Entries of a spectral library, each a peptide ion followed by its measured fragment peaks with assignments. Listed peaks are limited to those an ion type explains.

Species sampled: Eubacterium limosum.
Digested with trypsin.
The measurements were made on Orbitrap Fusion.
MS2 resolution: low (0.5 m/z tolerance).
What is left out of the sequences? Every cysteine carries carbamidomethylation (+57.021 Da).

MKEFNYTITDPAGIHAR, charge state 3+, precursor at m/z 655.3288
361.30	100	y7^2 or a3
383.19	21	y3
418.86	11	y8^2
553.27	37	y5
554.40	12	y5 M+1
622.42	31	b10^2
624.40	24	y6
633.34	16	b5-NH3
721.39	82	y7
722.41	33	y7 M+1
788.56	13	y14^2
836.41	27	y8
837.34	13	y8 M+1
852.98	75	y15^2
937.51	22	y9
938.47	12	y9 M+1
1027.39	15	b8
1243.49	35	b10
1244.51	24	b10 M+1
Conf.: 99%

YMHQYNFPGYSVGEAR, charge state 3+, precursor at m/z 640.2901
246.25	7	y2
375.28	5	y3
432.24	61	y4 or b3
468.43	100	y9^2
492.78	19	b7^2
531.38	12	y5
541.57	12	b8^2
569.94	8	b9^2
618.40	32	y6
619.41	9	y6 M+1
634.39	7	precursor-H2O^3
651.38	19	b10^2
695.01	19	b11^2
735.59	43	b12-H2O^2 or y13-H2O^2
744.67	50	y13^2 or b12^2
838.42	19	y8
935.54	31	y9
936.50	11	y9 M+1
984.43	34	b7
985.41	17	b7 M+1
Conf.: 99%